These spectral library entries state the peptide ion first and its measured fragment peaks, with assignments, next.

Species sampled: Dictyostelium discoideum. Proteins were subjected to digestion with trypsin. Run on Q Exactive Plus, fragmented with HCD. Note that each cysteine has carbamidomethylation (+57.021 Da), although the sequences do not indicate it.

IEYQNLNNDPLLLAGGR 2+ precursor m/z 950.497
129.103	13
136.076	64 Imm-Y
158.101	24
175.118	10 y1
181.097	13
203.121	72
211.144	11 PL internal
215.139	15 a2
231.116	41
243.134	36 b2
244.166	35
275.102	11
289.162	35 y3
292.130	23 YQ internal
331.197	14
360.199	53 y4
378.185	10
473.284	41 y5
502.264	10
586.367	16 y6
616.308	15
730.349	33
796.505	100 y8
829.440	11 y15²⁺
843.438	32
908.380	12
908.722	13
911.535	11 y9
914.060	60
914.389	74
914.724	64
931.692	10
941.993	11 p-NH3²⁺
956.515	10
1025.578	14 y10
1114.583	13
1139.620	38 y11
1252.706	11 y12
1366.764	20
1367.748	12
Confidence: secure